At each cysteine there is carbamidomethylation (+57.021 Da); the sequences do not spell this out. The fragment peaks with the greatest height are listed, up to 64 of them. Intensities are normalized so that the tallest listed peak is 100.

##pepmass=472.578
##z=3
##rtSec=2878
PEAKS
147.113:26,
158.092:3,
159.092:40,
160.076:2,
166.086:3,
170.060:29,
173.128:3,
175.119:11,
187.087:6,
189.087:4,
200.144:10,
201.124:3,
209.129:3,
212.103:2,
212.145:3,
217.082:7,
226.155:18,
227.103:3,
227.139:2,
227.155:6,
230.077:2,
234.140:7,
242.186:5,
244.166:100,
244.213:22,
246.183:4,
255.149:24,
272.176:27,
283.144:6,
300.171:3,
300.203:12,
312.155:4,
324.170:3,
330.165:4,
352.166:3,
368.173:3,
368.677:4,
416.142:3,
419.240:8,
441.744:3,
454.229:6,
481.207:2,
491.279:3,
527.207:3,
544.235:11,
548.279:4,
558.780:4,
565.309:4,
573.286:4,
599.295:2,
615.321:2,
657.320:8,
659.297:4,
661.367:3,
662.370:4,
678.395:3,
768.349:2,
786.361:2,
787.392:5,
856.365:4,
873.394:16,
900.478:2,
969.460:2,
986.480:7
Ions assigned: y1 +K 147.113 | y2 +P 244.166 | y6 659.297 | y7 +K 787.392 | y8 +L 900.478 | y10 2+ +SE 558.780 | y11 2+ +L 615.321 | b2 +WL 300.171 | y2-H2O 226.155 | y2-NH3 227.139 | b8-NH3 969.460 | a2 272.176 | internal-LS-CO 173.128 | internal-SE-CO 189.087 | internal-LS 201.124 | internal-SE 217.082 | internal-DN 230.077 | internal-LK 242.186 | internal-LSE-H2O 312.155 | internal-LSE 330.165 | internal-DNAD 416.142 | imm(W) 159.092
Possible sequences: {"WLSELKDNADPK": "confident, 99%"}
PTMs: none
Formula: C63H98N16O21
Share of listed intensity explained: 51%
Bonds covered: 7 of 11
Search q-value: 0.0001
Protein match: Rab family GTPase (EHI_005460, A0A8U0WP83)
Protein positions: 103-114
Species: Entamoeba histolytica

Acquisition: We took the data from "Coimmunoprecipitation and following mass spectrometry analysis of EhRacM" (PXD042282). The sample was prepared from Entamoeba histolytica HM-1:IMSS. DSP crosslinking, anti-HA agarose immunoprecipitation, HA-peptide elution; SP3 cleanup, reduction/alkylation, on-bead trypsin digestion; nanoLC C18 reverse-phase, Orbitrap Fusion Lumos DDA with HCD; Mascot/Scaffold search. Experimental condition: strain: HM-1:IMSS; material: trophozoites; genotype: HA-EhRacM overexpression; treatment: DSP crosslinking; medium: BIS medium; extract: anti-HA co-immunoprecipitation eluate. Protease: trypsin. Note that the instrument was Orbitrap Fusion Lumos.